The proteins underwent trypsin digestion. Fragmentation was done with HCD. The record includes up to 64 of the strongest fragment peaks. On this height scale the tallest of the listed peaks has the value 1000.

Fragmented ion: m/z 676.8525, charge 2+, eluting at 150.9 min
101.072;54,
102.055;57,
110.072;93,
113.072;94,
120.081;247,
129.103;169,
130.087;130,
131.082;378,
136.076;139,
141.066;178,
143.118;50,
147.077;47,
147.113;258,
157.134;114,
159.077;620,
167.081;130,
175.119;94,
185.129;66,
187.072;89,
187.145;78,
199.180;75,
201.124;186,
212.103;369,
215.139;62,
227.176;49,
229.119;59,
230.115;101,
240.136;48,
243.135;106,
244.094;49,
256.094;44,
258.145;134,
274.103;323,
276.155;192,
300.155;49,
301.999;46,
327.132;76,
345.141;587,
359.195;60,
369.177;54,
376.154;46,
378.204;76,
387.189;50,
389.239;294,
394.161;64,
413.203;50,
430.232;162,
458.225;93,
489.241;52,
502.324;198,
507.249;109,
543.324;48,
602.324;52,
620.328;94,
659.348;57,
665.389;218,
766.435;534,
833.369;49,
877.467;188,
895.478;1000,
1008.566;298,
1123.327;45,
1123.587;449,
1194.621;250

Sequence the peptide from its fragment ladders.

The 2+ precursor ion, m/z 676.8525, has neutral mass 1351.690 Da.

y ladder (C-terminus first), start = water + proton (19.018):
y1 147.113: +128.095 = K
y2 276.155: +129.042 = E
y3 389.239: +113.084 = L/I
y4 502.324: +113.085 = L/I
y5 665.389: +163.065 = Y
y6 766.435: +101.046 = T
y7 895.478: +129.043 = E
y8 1008.566: +113.088 = L/I
y9 1123.587: +115.021 = D
y10 1194.621: +71.034 = A
Remaining mass between the last y ion and MH+: 158.08 = maybe A + S, or G + T; order not shown

b series, read from the N-terminus, starting from a proton (1.007):
b2 159.077: +158.070 = maybe A + S, or G + T; order not shown
b3 230.115: +71.038 = A
b4 345.141: +115.026 = D
b5 458.225: +113.084 = L/I

Combined: <gap 158.070>ADLETYLLEK. These steps give only the mass of each gap. Each L may be isoleucine.

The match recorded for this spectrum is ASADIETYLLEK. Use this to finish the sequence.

158.070: AS, 158.069 by calculation
The peptide's calculated mass is 1351.687 Da.

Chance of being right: 99%
Interpreted peaks:
m/z 102.055: immonium E
m/z 129.103: y(1)-H2O
m/z 130.087: y(1)-NH3
m/z 131.082: a(2)
m/z 136.076: immonium Y
m/z 141.066: b(2)-H2O
m/z 147.113: y(1)
m/z 159.077: b(2)
m/z 187.072: int(AD)
m/z 199.180: int(LL-CO)
m/z 201.124: int(DI-CO)
m/z 212.103: b(3)-H2O
m/z 215.139: int(IE-CO)
m/z 227.176: int(LL)
m/z 229.119: int(DI)
m/z 230.115: b(3)
m/z 243.135: int(IE)
m/z 256.094: int(SAD-H2O)
m/z 258.145: y(2)-H2O
m/z 274.103: int(SAD)
m/z 276.155: y(2)
m/z 300.155: int(ADI)
m/z 327.132: b(4)-H2O
m/z 345.141: b(4)
m/z 376.154: int(ETY-H2O)
m/z 378.204: int(TYL)
m/z 387.189: int(SADI)
m/z 389.239: y(3)
m/z 394.161: int(ETY)
m/z 430.232: a(5)
m/z 458.225: b(5)
m/z 502.324: y(4)
m/z 507.249: int(IETY)
m/z 665.389: y(5)
m/z 766.435: y(6)
m/z 833.369: b(8)-H2O
m/z 877.467: y(7)-H2O
m/z 895.478: y(7)
m/z 1008.566: y(8)
m/z 1123.587: y(9)
m/z 1194.621: y(10)